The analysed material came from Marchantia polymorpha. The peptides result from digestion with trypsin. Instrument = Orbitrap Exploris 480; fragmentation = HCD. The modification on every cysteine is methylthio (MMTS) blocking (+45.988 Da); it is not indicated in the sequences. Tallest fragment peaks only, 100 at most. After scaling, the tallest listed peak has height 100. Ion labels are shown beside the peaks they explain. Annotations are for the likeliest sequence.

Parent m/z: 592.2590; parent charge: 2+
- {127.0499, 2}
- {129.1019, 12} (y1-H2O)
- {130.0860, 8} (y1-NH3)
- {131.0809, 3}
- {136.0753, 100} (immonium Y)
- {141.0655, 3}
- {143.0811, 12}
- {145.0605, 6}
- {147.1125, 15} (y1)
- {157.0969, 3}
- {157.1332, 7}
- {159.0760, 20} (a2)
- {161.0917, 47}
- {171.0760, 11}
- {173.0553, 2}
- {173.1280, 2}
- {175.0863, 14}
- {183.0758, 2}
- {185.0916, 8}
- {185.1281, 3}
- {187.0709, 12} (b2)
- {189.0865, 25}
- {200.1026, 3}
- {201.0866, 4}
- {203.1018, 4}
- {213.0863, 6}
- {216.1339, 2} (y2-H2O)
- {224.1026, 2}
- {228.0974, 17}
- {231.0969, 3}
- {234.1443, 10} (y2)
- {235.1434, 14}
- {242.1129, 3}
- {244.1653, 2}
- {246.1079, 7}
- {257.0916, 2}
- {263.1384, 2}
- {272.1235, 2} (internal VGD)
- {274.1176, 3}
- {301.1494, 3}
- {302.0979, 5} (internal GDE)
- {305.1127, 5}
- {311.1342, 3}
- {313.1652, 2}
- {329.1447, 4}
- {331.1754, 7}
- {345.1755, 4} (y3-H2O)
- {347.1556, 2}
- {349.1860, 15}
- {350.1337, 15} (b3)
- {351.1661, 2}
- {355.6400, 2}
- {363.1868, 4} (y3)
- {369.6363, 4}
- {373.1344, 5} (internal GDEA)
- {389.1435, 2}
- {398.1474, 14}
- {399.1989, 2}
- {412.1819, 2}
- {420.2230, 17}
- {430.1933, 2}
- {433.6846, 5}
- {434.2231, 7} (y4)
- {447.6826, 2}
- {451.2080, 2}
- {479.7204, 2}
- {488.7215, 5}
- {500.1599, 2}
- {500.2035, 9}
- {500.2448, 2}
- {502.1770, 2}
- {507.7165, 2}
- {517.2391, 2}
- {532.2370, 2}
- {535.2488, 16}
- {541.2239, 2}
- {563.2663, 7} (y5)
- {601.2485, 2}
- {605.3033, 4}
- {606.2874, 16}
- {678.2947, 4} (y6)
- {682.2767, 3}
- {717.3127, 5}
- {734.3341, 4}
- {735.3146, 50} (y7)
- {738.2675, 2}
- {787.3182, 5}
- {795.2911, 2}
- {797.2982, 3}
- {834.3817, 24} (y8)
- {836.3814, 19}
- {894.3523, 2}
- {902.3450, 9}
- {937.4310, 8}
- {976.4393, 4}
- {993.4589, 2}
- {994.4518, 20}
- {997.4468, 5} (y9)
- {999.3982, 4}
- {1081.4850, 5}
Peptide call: DAYVGDEAQ[+0.9840]SK (confidence 99%)
Modifications: deamidation on Q9; Elemental formula: C49H74N12O22; Precursor error: -0.5 ppm; Residues whose order the peaks leave open: D1-A2